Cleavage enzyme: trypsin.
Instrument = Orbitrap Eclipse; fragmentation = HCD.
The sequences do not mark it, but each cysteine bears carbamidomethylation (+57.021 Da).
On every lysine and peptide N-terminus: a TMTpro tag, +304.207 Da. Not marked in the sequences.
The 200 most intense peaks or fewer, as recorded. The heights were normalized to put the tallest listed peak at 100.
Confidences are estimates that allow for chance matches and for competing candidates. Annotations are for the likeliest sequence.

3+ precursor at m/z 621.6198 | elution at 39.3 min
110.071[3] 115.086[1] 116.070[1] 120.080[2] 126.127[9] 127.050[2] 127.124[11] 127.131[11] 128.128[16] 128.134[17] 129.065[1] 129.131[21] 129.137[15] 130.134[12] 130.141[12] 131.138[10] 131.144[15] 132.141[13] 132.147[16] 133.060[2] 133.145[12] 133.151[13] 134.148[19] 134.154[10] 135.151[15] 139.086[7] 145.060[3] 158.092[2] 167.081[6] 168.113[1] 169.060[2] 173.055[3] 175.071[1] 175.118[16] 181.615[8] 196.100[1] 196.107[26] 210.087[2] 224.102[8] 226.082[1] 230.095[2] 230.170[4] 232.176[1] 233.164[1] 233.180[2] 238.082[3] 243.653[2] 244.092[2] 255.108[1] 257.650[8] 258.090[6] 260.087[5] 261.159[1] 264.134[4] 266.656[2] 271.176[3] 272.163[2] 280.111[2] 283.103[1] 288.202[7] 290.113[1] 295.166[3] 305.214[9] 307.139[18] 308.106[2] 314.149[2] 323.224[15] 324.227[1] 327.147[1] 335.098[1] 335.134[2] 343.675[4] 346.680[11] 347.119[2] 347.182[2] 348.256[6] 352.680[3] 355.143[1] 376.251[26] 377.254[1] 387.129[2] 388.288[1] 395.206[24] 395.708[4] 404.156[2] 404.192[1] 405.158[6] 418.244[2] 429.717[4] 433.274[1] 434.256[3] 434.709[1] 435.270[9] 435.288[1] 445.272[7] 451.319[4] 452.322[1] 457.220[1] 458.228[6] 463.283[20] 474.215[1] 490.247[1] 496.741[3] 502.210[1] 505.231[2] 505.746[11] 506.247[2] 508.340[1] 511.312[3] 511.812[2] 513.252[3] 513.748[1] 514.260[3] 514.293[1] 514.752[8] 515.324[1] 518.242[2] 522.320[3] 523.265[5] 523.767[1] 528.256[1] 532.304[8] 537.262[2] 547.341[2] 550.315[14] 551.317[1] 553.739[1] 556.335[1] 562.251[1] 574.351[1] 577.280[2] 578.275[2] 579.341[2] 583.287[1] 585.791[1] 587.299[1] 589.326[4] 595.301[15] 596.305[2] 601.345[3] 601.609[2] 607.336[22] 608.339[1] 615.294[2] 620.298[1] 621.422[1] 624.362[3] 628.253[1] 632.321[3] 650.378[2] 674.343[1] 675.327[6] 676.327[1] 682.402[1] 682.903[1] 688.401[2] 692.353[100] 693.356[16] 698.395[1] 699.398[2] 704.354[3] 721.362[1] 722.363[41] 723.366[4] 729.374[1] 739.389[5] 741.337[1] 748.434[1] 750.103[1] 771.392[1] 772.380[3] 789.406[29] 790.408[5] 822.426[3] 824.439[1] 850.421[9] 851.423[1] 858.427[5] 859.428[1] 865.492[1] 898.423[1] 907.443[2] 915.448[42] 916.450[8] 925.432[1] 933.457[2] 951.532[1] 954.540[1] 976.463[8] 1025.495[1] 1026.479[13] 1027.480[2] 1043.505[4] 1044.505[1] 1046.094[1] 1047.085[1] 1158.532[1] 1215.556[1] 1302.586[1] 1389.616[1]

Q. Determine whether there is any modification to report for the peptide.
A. Yes, the following: phosphorylation on S8.

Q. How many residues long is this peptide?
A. It has 14 residues.

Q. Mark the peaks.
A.
- 175.118: y1 +R
- 288.202: y2 +L
- 435.270: y3 +F
- 595.301: y4 +C
- 692.353: y5 +P
- 346.680: y5^2+
- 789.406: y6 +P
- 395.206: y6^2+
- 376.251: b1 +A
- 463.283: b2 +S
- 550.315: b3 +S
- 607.336: b4 +G
- 722.363: b5 +D
- 850.421: b6 +Q
- 907.443: b7 +G
- 158.092: y1-NH3
- 271.176: y2-NH3
- 418.244: y3-NH3
- 578.275: y4-NH3
- 675.327: y5-NH3
- 772.380: y6-NH3
- 858.427: y7-H3PO4
- 429.717: y7-H3PO4^2+
- 915.448: y8-H3PO4
- 458.228: y8-H3PO4^2+
- 1043.505: y9-H3PO4
- 1158.532: y10-H3PO4
- 1215.556: y11-H3PO4
- 1302.586: y12-H3PO4
- 1389.616: y13-H3PO4
- 445.272: b2-H2O
- 532.304: b3-H2O
- 589.326: b4-H2O
- 704.354: b5-H2O
- 976.463: b8-H3PO4
- 348.256: a1
- 435.288: a2
- 522.320: a3
- 579.341: a4
- 822.426: a6
- 127.050: internal SG-H2O
- 145.060: internal SG
- 173.055: internal GD
- 175.071: internal SS
- 230.095: internal PC-CO
- 233.164: internal FL-CO
- 244.092: internal DQ
- 258.090: internal PC
- 260.087: internal SGD
- 261.159: internal FL
- 280.111: internal CF-CO
- 308.106: internal CF
- 347.119: internal SSGD
- 355.143: internal PPC
- 405.158: internal PCF
- 502.210: internal PPCF
- 518.242: internal PCFL
- 615.294: internal PPCFL
- 120.080: immonium F
- 305.214: cleaved tag
- 126.127: reporter
- 127.124: reporter
- 127.131: reporter
- 128.128: reporter
- 128.134: reporter
- 129.131: reporter
- 129.137: reporter
- 130.134: reporter
- 130.141: reporter
- 131.138: reporter
- 131.144: reporter
- 132.141: reporter
- 132.147: reporter
- 133.145: reporter
- 133.151: reporter
- 134.148: reporter
- 134.154: reporter
- 135.151: reporter
- 347.182: y5^2+ isotope
- 377.254: b1 isotope
- 395.708: y6^2+ isotope
- 551.317: b3 isotope
- 596.305: y4 isotope
- 608.339: b4 isotope
- 676.327: y5-NH3 isotope
- 693.356: y5 isotope
- 723.366: b5 isotope
- 790.408: y6 isotope
- 851.423: b6 isotope
- 859.428: y7-H3PO4 isotope
- 916.450: y8-H3PO4 isotope
- 1044.505: y9-H3PO4 isotope

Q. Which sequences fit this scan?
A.
1. ASSGDQGS[Phospho]PPCFLR | near certain, 99%